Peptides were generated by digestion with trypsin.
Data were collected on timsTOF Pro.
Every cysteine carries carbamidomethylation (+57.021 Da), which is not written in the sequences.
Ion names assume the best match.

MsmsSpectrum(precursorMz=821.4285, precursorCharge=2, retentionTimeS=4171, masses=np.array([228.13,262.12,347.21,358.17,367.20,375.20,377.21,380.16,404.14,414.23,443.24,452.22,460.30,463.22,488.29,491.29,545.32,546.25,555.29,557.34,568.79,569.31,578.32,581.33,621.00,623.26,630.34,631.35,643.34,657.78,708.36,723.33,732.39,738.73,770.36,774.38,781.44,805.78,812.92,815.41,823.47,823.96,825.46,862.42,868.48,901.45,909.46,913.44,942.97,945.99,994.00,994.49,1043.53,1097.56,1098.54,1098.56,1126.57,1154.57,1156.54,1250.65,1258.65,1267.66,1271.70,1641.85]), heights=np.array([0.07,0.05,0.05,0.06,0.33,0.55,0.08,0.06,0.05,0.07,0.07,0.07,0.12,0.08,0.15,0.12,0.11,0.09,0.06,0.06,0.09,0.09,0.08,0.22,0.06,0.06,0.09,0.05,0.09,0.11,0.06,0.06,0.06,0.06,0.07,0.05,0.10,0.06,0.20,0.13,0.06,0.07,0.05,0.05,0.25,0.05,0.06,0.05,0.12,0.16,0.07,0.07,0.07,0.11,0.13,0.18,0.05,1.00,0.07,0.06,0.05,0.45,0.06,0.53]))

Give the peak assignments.
- y3, 367.20
- y5, 581.33
- y7, 781.44
- y8, 868.48
- y11, 1154.57
- y12, 1267.66
- b2, 228.13
- b3, 375.20
- b4, 488.29
- b7, 774.38
- b3-NH3, 358.17
- a3, 347.21
- precursor-NH3²⁺, 812.92
- precursor, 1641.85
- int. NF, 262.12
- int. NDSS, 404.14

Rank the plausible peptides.
INFIGNDSSITIYGK
Confidence in the match: secure, 99%
Not ruled out: none

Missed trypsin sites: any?
Zero missed sites.